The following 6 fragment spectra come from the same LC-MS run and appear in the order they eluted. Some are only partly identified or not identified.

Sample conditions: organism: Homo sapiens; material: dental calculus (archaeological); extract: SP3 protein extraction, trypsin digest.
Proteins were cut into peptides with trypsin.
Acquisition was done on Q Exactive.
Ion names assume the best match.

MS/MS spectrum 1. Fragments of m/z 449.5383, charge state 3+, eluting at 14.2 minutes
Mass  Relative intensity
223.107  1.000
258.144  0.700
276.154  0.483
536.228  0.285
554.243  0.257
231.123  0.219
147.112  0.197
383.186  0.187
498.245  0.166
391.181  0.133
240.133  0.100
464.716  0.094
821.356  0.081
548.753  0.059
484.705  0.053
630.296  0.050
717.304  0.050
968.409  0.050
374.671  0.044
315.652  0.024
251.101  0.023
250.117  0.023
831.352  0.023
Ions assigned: a2 = 223.107; y2-H2O = 258.144; y2 = 276.154; b8²⁺ = 536.228; y4 = 554.243; y1 = 147.112; b4-H2O = 498.245; y3 = 391.181; y8²⁺ = 548.753; y7²⁺ = 484.705; b5 = 630.296; y5 = 717.304; y7 = 968.409; b5²⁺ = 315.652; b2 = 251.101; b4-NH3²⁺ = 250.117; y6 = 831.352
Likeliest peptide: SYKHNYYDEK
Chance of being right: 99%
Other contenders: none found
Chemical formula: C61H83N15O20 | Theoretical neutral mass: 1345.5939 Da | Bond coverage: 8 of 9

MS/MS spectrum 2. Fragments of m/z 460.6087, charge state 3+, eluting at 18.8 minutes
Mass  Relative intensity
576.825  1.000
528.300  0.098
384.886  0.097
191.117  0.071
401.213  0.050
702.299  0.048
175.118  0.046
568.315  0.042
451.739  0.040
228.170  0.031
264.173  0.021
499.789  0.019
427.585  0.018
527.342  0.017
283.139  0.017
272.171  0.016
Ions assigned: y10²⁺ = 576.825; y9²⁺ = 528.300; y10³⁺ = 384.886; y1 = 175.118; y10-NH3²⁺ = 568.315; b2 = 228.170; y4²⁺ = 264.173; y8²⁺ = 499.789; y11³⁺ = 427.585; y4 = 527.342; int PGQ = 283.139; y2 = 272.171
Likeliest peptide: VKPGQTIQ[Deamidated]VRPR
Chance of being right: 60%
Other contenders: VKPGQ[Deamidated]TIQVRPR (prob. 40%)
Same sequence; the site is what is uncertain.

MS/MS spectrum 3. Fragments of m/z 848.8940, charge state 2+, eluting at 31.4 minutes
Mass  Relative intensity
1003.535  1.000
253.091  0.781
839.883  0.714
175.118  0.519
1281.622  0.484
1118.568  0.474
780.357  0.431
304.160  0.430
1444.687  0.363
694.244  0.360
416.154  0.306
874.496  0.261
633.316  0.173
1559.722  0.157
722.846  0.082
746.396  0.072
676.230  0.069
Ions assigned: y8 = 1003.535; b2 = 253.091; prec-H2O²⁺ = 839.883; y1 = 175.118; y10 = 1281.622; y9 = 1118.568; y12²⁺ = 780.357; y2 = 304.160; y11 = 1444.687; b5 = 694.244; b3 = 416.154; y7 = 874.496; y5 = 633.316; y12 = 1559.722; y11²⁺ = 722.846; y6 = 746.396; b5-H2O = 676.230
Likeliest peptide: HN[Deamidated]YYDEKISLEER
Chance of being right: 99%
Other contenders: none found
Chemical formula: C74H109N19O27 | Theoretical neutral mass: 1695.7740 Da | Bond coverage: 10 of 12

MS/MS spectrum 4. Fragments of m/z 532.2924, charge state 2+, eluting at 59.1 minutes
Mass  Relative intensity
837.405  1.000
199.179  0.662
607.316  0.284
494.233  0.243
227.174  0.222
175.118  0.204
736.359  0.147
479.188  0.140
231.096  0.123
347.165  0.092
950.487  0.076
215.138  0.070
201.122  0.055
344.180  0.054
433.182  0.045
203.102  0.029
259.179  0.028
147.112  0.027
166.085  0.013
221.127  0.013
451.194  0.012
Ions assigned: y7 = 837.405; a2 = 199.179; y5 = 607.316; y4 = 494.233; b2 = 227.174; y1 = 175.118; y6 = 736.359; int TQ[Deamidated] = 231.096; y3 = 347.165; y8 = 950.487; int LT = 215.138; int LTQ[Deamidated] = 344.180; int TQ[Deamidated]-CO = 203.102
Likeliest peptide: LLTQ[Deamidated]LFGDR
Chance of being right: 99%
Other contenders: none found
Chemical formula: C48H78N12O15 | Theoretical neutral mass: 1062.5710 Da | Bond coverage: 7 of 8

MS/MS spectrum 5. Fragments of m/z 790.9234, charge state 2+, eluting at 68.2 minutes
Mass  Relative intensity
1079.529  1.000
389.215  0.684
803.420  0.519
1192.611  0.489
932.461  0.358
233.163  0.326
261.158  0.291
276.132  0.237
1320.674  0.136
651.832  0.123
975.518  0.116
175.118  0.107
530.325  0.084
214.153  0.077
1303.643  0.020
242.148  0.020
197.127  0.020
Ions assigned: none made
Likeliest peptide: none found

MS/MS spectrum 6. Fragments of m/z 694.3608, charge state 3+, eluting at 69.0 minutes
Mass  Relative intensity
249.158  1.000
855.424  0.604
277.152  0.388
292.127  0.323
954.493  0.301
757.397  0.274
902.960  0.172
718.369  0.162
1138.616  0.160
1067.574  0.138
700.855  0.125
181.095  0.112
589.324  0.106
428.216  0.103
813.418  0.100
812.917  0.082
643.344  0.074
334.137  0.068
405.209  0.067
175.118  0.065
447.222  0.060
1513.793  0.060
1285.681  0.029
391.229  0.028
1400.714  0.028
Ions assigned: a2 = 249.158; y7 = 855.424; b2 = 277.152; int YQ = 292.127; y8 = 954.493; y13²⁺ = 757.397; y15²⁺ = 902.960; y6 = 718.369; y10 = 1138.616; y9 = 1067.574; y12²⁺ = 700.855; y5 = 589.324; y7²⁺ = 428.216; y14-NH3²⁺ 13C = 813.418; y14-NH3²⁺ = 812.917; y11²⁺ = 643.344; int N[Deamidated]FA = 334.137; y3 = 405.209; y1 = 175.118; int LN[Deamidated]FA = 447.222; y13 = 1513.793; y11 = 1285.681; y12 = 1400.714
Likeliest peptide: YLYQLN[Deamidated]FALVHEALTER
Chance of being right: 99%
Other contenders: none found
Chemical formula: C97H145N23O28 | Theoretical neutral mass: 2080.0629 Da | Bond coverage: 12 of 16